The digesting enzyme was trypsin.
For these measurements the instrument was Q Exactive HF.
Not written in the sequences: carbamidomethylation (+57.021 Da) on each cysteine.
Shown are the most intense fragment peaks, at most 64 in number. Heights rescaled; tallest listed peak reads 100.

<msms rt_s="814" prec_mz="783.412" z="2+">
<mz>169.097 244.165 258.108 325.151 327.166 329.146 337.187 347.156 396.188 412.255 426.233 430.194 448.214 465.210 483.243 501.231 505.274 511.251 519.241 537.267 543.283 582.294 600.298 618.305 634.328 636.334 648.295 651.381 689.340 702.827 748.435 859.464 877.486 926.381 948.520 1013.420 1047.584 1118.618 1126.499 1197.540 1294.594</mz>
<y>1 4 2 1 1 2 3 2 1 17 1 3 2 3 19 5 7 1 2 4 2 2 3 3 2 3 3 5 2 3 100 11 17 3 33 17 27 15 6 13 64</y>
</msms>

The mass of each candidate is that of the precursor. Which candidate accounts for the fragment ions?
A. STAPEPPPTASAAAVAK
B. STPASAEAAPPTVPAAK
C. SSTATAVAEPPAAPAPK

Selected: C, SSTATAVAEPPAAPAPK. Number of matched b and y ions: 0 for A, 0 for B and 12 for C.

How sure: 99%
Fragment annotation: 169.097 is int PA; 244.165 is y2; 258.108 is b3-H2O; 329.146 is b4-H2O; 337.187 is int PPAA; 347.156 is b4; 412.255 is y4; 430.194 is b5-H2O; 501.231 is b6-H2O; 505.274 is int PPAAPA; 519.241 is b6; 600.298 is b7-H2O; 618.305 is b7; 651.381 is y7; 689.340 is b8; 748.435 is y8; 859.464 is y9-H2O; 877.486 is y9; 948.520 is y10; 1047.584 is y11; 1118.618 is y12